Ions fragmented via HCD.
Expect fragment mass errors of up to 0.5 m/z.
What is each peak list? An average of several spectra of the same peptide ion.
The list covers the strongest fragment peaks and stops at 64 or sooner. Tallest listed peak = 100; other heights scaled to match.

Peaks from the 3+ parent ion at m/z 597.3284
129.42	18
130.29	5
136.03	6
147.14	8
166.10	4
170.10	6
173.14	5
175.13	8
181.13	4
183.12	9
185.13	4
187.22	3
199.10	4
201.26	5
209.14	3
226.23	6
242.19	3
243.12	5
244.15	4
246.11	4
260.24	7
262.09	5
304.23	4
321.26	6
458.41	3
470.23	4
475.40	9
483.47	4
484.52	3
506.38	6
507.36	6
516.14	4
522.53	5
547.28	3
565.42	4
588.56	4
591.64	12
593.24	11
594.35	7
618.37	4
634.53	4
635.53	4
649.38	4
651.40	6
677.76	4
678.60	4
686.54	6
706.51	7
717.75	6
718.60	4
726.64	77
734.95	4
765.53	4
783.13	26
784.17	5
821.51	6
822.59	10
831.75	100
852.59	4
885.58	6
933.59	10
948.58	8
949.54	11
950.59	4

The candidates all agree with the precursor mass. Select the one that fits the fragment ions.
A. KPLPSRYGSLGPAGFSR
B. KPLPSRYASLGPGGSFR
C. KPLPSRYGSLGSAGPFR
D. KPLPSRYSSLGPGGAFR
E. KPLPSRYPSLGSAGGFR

Best fit: E

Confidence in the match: very high, 99%
Assignments:
136.03,immonium Y
175.13,y1
226.23,b2
321.26,b3-H2O
506.38,b5-NH3
591.64,p-H2O+++
651.40,y7
706.51,b14++
726.64,y14++
783.13,y15++
822.59,y16-H2O++
831.75,y16++
948.58,y10